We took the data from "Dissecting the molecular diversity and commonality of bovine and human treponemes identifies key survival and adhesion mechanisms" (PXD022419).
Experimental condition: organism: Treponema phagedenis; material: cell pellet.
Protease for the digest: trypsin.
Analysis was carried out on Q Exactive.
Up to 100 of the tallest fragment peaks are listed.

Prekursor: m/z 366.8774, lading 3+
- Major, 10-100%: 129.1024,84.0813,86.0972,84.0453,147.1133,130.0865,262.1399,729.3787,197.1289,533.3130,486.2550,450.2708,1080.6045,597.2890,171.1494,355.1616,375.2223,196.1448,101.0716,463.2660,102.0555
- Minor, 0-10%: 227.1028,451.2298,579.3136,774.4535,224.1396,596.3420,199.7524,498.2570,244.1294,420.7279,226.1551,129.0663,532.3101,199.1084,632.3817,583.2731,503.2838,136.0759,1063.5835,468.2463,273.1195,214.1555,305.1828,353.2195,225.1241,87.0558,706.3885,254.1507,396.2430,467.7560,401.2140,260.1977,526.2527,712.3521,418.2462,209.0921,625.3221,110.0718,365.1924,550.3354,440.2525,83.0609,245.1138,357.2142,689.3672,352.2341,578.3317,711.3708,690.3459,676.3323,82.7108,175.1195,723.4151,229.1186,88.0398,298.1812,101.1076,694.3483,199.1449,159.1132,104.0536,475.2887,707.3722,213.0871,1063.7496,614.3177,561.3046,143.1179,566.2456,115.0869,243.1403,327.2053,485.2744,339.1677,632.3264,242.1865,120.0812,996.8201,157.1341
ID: QLKPEQIDK, probability 99%
PTMs: none
Molecular formula: C48H83N13O16
Calculated monoisotopic mass: 1097.6081 Da
Bonds covered: 6 of 8
Protein match: Flagellar motor switch protein FliG (FUT82_13045, A0A0B7GRG0)
Measured neutral mass: 1097.610 Da
Order not fixed by the main ion series: Q1-K3
Peak assignments: Imm-E-H2O (84.0453) | Imm-K-NH3 (84.0813) | Imm-L/I (86.0972) | Imm-D (88.0398) | a1 (101.0716) | Imm-K (101.1076) | Imm-E (102.0555) | y1-H2O (129.1024) | y1-NH3 (130.0865) | y1 (147.1133) | a2 (214.1555) | b2-H2O (224.1396) | b2-NH3 (225.1241) | y4-H2O^2 (243.1403) | y2-H2O (244.1294) | y2-NH3 (245.1138) | y2 (262.1399) | b3-H2O (352.2341) | b3-NH3 (353.2195) | internal-PEQ (355.1616) | y3-H2O (357.2142) | y6^2 (365.1924) | y3 (375.2223) | y7-NH3^2 (420.7279) | b4-NH3 (450.2708) | b8-H2O^2 (467.7560) | b8-NH3^2 (468.2463) | y4-H2O (485.2744) | y4-NH3 (486.2550) | y4 (503.2838) | b5-H2O (578.3317) | b5-NH3 (579.3136) | internal-PEQID (583.2731) | b5 (596.3420) | y5-H2O (614.3177) | y5 (632.3264) | b6-H2O (706.3885) | b6-NH3 (707.3722) | y6-H2O (711.3708) | y6-NH3 (712.3521) | y6 (729.3787)